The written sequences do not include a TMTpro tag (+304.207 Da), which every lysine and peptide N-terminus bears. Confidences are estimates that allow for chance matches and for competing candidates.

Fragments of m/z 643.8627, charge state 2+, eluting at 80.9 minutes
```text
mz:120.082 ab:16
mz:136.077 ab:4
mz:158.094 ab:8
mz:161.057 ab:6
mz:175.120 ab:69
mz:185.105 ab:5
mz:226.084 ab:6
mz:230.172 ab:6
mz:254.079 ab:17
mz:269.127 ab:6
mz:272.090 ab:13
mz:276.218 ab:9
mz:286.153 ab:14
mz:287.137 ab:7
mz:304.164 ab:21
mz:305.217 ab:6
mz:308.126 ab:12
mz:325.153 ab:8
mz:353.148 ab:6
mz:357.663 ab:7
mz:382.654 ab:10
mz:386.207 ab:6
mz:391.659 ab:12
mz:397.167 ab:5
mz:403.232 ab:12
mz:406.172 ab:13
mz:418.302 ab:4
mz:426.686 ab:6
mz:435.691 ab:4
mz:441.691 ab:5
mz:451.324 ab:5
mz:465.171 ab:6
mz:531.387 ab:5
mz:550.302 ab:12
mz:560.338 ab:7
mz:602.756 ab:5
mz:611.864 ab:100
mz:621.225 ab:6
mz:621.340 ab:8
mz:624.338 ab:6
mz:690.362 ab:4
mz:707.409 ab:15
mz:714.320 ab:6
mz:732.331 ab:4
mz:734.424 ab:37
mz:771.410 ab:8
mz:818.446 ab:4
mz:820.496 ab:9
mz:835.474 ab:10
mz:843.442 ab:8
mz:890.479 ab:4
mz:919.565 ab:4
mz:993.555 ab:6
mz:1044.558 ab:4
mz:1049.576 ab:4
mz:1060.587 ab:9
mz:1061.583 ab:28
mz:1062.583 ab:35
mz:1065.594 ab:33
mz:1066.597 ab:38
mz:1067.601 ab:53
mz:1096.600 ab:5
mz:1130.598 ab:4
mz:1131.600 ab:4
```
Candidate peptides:
1. M(ox)TAFIVER [99%]
Mods: oxidation on M1
Elemental formula: C51[13C]7H96N12[15N]2O16S
Monoisotopic mass: 1285.7025 Da
Intensity explained: 44%
Backbone bonds with an ion: 7 of 7
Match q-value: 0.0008
Organism: Mus musculus
Stretches of unproven order: none
Matched peaks: [(120.082, "imm(F)"), (158.094, "y1-NH3"), (175.120, "y1"), (286.153, "y2-H2O"), (287.137, "y2-NH3"), (304.164, "y2"), (305.217, "whole tag"), (386.207, "y3-NH3"), (403.232, "y3"), (560.338, "b3-CH4SO"), (611.864, "prec-CH4SO++"), (624.338, "b3"), (707.409, "b4-CH4SO"), (734.424, "y6"), (771.410, "b4"), (818.446, "y7-NH3"), (820.496, "b5-CH4SO"), (835.474, "y7"), (919.565, "b6-CH4SO")]

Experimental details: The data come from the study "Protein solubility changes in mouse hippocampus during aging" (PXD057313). Sample source (organism): Mus musculus. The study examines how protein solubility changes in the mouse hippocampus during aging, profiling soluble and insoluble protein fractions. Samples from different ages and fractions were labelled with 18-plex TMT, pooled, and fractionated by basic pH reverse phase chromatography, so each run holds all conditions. The sample: run type: fraction series; material: hippocampus; fraction: 9. Enzyme: trypsin. Spectra were recorded on Orbitrap Exploris 480 using HCD fragmentation.